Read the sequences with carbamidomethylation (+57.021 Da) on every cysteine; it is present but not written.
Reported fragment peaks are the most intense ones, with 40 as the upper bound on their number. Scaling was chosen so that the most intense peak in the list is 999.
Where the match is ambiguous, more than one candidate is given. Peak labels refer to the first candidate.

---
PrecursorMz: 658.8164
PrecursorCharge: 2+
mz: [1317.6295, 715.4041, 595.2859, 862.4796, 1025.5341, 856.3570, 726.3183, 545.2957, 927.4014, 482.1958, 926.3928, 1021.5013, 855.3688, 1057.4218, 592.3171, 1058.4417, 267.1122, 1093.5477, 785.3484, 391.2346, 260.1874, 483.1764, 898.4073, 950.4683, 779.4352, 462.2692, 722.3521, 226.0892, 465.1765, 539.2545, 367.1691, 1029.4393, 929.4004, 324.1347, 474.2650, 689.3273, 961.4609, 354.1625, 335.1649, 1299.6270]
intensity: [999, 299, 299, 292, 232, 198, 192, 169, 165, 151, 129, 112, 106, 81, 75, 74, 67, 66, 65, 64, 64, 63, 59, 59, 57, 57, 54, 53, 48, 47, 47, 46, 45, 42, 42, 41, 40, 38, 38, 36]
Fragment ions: no assignments
ID: no confident match
Precursor neutral mass: 1315.618 Da

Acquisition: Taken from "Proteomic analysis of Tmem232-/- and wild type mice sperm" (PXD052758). The sample originates from Mus musculus. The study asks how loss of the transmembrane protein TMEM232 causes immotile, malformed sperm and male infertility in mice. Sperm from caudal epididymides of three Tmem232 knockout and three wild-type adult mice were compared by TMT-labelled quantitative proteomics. The protein sample was treated with trypsin for digestion. The instrument was timsTOF Pro. The peak lists were processed by MaxQuant, which moves fragments of known charge to their 1+ m/z.